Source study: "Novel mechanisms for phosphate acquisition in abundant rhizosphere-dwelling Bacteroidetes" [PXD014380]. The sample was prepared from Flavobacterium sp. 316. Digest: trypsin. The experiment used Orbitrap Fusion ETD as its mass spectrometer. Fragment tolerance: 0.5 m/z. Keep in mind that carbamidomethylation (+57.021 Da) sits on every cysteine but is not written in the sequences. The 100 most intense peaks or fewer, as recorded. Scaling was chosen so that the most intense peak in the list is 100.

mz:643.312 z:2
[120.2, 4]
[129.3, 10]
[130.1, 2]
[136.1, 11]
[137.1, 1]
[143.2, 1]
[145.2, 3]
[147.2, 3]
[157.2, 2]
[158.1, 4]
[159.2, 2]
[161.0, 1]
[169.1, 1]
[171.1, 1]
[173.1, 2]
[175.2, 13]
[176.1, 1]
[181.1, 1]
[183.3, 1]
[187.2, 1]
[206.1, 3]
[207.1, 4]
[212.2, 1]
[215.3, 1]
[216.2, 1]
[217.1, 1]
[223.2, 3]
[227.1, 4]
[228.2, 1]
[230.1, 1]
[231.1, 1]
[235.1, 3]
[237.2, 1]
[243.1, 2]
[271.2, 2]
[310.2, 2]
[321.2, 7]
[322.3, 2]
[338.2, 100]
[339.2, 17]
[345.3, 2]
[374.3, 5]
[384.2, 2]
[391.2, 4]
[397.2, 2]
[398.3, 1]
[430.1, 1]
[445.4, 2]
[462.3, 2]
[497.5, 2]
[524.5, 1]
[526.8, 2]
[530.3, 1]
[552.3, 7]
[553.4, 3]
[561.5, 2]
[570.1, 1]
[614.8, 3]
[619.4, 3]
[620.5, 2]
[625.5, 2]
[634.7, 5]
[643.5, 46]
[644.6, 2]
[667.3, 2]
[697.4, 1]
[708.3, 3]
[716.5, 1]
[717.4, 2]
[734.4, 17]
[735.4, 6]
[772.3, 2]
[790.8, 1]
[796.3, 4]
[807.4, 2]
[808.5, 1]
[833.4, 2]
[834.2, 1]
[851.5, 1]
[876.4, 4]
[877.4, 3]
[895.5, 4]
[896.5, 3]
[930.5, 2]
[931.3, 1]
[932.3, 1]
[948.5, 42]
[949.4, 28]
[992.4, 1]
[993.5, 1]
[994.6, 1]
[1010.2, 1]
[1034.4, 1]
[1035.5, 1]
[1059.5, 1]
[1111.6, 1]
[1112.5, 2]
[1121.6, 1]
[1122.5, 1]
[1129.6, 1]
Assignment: FSRVEDVDYR
ID confidence: 99%
Mods: none
Formula: C56H84N16O19
Monoisotopic mass: 1284.6099 Da
Bond coverage: 7 of 9
Order not fixed by the main ion series: F1-S2, V7-D8
Marked peaks:
mz,ion
136.1,imm(Y)
157.2,y1-H2O
158.1,y1-NH3
175.2,y1
207.1,a2
235.1,b2
321.2,y2-NH3
338.2,y2
374.3,b3-NH3
391.2,b3
552.3,y4
553.4,y4 isotope
619.4,b5
620.5,b5 isotope
734.4,b6
735.4,b6 isotope
796.3,y6
895.5,y7
896.5,y7 isotope
930.5,b8-H2O
931.3,b8-H2O isotope
948.5,b8
949.4,b8 isotope